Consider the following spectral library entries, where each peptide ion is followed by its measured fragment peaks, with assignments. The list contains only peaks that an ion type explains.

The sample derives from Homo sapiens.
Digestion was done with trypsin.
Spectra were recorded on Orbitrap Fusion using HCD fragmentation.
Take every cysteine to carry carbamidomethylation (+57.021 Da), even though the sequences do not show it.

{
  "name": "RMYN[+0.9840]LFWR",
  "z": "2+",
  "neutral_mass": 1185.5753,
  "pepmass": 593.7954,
  "mz": [120.081, 159.091, 175.119, 344.171, 549.211, 566.238, 585.287, 621.350, 679.327, 736.375, 798.395, 826.391, 899.446],
  "RelativeIntensity": [5, 22, 32, 11, 30, 100, 13, 94, 13, 9, 7, 24, 24],
  "ion": ["Imm-F", "Imm-W", "y1", "y2-NH3", "b4-NH3", "b4", "precursor-NH3++", "y4", "b5", "y5", "a6", "b6", "y6"]
}
Probability correct: 99%

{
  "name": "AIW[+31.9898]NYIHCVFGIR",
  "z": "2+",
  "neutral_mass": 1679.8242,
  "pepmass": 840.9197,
  "mz": [136.075, 157.134, 175.119, 185.128, 332.161, 333.118, 345.224, 403.201, 444.728, 492.292, 496.186, 501.270, 517.239, 544.235, 591.360, 652.311, 680.303, 740.351, 748.862, 749.364, 751.391, 832.409, 888.450, 1001.534, 1164.598, 1278.648, 1479.678, 1496.718, 1497.716],
  "RelativeIntensity": [2, 19, 11, 8, 2, 14, 8, 11, 10, 16, 10, 2, 8, 2, 15, 7, 16, 8, 7, 11, 51, 6, 100, 54, 22, 21, 6, 8, 12],
  "ion": ["Imm-Y", "a2", "y1", "b2", "int IW[+31.9898]", "int W[+31.9898]N", "y3", "b3", "y7++", "y4", "int W[+31.9898]NY", "y8++", "b4", "int HCVF", "y5", "a5", "b5", "y11-NH3++", "y11++", "y11++ isotope", "y6", "precursor-NH3++", "y7", "y8", "y9", "y10", "y11-NH3", "y11", "y11 isotope"]
}
Probability correct: 90%